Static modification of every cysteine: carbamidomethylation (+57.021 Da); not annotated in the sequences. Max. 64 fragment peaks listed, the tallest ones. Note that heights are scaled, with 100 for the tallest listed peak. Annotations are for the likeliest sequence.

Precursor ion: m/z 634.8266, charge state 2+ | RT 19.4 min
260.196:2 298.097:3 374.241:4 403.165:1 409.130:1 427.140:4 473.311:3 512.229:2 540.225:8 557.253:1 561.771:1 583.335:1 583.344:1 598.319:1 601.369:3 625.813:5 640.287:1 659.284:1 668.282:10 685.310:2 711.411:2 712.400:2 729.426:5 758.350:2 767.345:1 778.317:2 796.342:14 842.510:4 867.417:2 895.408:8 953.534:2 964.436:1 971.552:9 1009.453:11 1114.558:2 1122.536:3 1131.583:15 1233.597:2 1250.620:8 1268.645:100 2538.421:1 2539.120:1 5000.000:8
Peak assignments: {"y2+ +LK": 260.20, "y3+ +N": 374.24, "y4+ +V": 473.31, "y5+ +Q": 601.37, "y6+ +Q": 729.43, "y7+ +I": 842.51, "y8+ +E": 971.55, "y9+ +C": 1131.58, "b2+ +HC": 298.10, "b3+ +E": 427.14, "b4+ +I": 540.23, "b5+ +Q": 668.28, "b6+ +Q": 796.34, "b7+ +V": 895.41, "b8+ +N": 1009.45, "b9+ +L": 1122.54, "b9++": 561.77, "y6-NH3+": 712.40, "y8-H2O+": 953.53, "y9-NH3+": 1114.56, "b3-H2O+": 409.13, "a4+": 512.23, "a5+": 640.29, "a7+": 867.42, "precursor-H2O++": 625.81, "precursor+": 1268.65, "internal CEI": 403.17}
Leading candidate: HCEIQQVNLK
Conf.: 0.99
Formula: C53H89N17O17S
Calculated monoisotopic mass: 1267.6343 Da
Precursor error: +3.4 ppm
Matched intensity: 86%
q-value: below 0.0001

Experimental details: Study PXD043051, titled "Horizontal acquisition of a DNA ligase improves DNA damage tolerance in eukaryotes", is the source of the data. The biological source of the sample is Adineta vaga. Sample details: material: whole animal soluble protein extract. Protease used: trypsin. These spectra were measured on timsTOF Pro.